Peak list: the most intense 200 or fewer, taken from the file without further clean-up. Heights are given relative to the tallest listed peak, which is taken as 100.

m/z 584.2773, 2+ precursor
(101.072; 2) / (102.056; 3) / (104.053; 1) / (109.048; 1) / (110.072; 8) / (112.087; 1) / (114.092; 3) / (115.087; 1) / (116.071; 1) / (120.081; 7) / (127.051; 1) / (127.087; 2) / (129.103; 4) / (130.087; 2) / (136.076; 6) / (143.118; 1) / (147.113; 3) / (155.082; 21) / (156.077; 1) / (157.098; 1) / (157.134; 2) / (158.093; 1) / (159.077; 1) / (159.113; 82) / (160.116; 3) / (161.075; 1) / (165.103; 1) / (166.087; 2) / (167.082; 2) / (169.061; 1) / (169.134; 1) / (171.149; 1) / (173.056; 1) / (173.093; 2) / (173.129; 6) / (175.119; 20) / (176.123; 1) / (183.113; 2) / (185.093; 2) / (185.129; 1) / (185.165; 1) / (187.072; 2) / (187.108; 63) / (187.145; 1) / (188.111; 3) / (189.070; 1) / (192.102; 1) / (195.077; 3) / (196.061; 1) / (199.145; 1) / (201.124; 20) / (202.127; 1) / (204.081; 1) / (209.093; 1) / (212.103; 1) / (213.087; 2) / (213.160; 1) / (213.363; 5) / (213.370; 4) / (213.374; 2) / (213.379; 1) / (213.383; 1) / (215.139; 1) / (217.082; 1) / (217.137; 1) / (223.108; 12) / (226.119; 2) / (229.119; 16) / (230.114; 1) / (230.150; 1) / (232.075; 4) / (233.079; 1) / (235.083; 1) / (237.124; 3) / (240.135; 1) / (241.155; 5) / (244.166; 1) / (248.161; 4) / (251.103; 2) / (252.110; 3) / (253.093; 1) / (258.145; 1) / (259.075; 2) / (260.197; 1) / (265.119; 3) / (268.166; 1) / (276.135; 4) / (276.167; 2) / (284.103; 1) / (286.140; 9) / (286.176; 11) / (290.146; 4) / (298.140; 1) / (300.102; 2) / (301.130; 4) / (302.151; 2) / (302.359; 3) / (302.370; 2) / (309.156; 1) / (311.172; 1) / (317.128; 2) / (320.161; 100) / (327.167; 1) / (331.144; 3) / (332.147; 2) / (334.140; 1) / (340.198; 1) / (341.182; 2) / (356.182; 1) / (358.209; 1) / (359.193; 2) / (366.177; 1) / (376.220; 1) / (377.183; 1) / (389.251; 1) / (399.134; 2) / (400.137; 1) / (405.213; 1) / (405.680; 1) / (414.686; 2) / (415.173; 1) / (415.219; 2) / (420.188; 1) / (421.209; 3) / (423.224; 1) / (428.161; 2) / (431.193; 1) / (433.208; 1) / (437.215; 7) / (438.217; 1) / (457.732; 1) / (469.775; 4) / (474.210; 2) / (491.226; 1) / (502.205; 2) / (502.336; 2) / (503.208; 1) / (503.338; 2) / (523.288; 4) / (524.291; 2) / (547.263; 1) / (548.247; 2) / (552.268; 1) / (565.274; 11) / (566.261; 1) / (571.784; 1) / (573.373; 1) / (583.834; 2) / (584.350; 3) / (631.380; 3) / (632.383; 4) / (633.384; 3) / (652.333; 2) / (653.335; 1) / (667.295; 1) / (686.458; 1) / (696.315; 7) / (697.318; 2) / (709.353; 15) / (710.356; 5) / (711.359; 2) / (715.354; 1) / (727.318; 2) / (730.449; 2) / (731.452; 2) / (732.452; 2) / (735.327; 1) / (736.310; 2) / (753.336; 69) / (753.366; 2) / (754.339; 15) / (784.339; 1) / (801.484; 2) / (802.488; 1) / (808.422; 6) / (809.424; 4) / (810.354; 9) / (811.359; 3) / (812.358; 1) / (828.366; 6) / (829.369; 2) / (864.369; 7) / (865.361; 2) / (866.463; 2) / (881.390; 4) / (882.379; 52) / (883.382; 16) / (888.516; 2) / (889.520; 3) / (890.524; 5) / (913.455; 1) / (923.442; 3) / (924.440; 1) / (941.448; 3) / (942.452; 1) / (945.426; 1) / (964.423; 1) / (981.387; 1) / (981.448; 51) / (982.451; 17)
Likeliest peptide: SVVEGMQFDR, probability 0.99
Formula: C49H78N14O17S
Precursor error: +0.9 ppm
Source protein: Chaperonin GroEL (groEL, Q5ZXP3)
Protein positions: 187-196
Precursor neutral mass: 1166.540 Da
Cleavage: one end was not made by the enzyme
Order not fixed by the main ion series: S1-V2
Assignments: 101.072 (immonium Q), 102.056 (immonium E), 104.053 (immonium M), 112.087 (immonium R-NH3), 120.081 (immonium F), 158.093 (y1-NH3+), 159.077 (EG-CO internal), 159.113 (a2+), 160.116 (a2+ 13C), 161.075 (GM-CO internal), 169.061 (EG-H2O internal), 171.149 (VV-CO internal), 175.119 (y1+), 176.123 (y1+ 13C), 187.072 (EG internal), 187.108 (b2+), 188.111 (b2+ 13C), 189.070 (GM internal), 199.145 (VV internal), 201.124 (VE-CO internal), 202.127 (VE-CO internal 13C), 229.119 (VE internal), 268.166 (b3-H2O+), 276.135 (QF internal), 286.140 (VEG internal), 286.176 (b3+), 290.146 (y2+), 317.128 (GMQ internal), 415.219 (b4+), 420.188 (y3-NH3+), 437.215 (y3+), 438.217 (y3+ 13C), 491.226 (y8++), 547.263 (y4-H2O+), 548.247 (y4-NH3+), 565.274 (y4+), 696.315 (y5+), 697.318 (y5+ 13C), 735.327 (y6-H2O+), 736.310 (y6-NH3+), 753.336 (y6+), 754.339 (y6+ 13C), 864.369 (y7-H2O+), 882.379 (y7+), 883.382 (y7+ 13C), 964.423 (y8-NH3+), 981.448 (y8+), 982.451 (y8+ 13C)

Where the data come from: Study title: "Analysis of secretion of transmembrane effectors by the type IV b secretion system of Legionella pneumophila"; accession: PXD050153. Sample: Legionella pneumophila. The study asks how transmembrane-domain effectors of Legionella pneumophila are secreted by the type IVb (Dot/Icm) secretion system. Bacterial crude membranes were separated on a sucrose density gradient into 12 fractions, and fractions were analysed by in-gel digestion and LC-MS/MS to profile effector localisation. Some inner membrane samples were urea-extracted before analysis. Protease for the digest: trypsin. Acquisition: HCD on Q Exactive.